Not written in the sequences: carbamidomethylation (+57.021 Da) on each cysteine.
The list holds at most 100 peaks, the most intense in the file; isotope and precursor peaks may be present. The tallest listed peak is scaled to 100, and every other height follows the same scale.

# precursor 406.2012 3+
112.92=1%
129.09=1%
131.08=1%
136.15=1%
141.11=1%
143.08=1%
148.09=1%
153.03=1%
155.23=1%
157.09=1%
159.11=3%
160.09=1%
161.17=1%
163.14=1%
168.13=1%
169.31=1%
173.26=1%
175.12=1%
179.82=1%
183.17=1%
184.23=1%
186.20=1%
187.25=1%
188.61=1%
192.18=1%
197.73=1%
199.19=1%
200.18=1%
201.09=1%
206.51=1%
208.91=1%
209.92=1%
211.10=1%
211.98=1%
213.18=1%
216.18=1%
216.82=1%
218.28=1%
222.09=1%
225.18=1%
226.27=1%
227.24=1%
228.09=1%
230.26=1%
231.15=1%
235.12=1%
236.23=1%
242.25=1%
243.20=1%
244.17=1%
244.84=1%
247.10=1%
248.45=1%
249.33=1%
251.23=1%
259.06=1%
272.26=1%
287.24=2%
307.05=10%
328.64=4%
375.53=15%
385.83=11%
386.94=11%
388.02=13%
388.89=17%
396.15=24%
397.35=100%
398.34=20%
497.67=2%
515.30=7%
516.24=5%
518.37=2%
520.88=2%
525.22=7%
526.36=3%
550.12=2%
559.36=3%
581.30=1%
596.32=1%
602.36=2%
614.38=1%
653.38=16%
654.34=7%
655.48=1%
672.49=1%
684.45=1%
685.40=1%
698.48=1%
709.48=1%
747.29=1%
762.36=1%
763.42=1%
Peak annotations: y(3)++ = 159.11 | y(4)+ = 388.02 | y(10)++ or b(11)++ = 386.94
Possible peptides:
#1 GGAAGMAGAGAGAGAR[Methyl], probability 0.35
#2 M[Oxidation]FGYSVQRGR, probability 0.10
#3 another sequence or form, probability 0.55
The evidence is split between these peptides.

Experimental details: Species listed for the study: Homo sapiens and Mus musculus. Recorded for this sample: method: CID, ion trap MS/MS peak list (MaxQuant). The proteins underwent trypsin digestion. The fragment scans are low resolution (about ±0.5 m/z).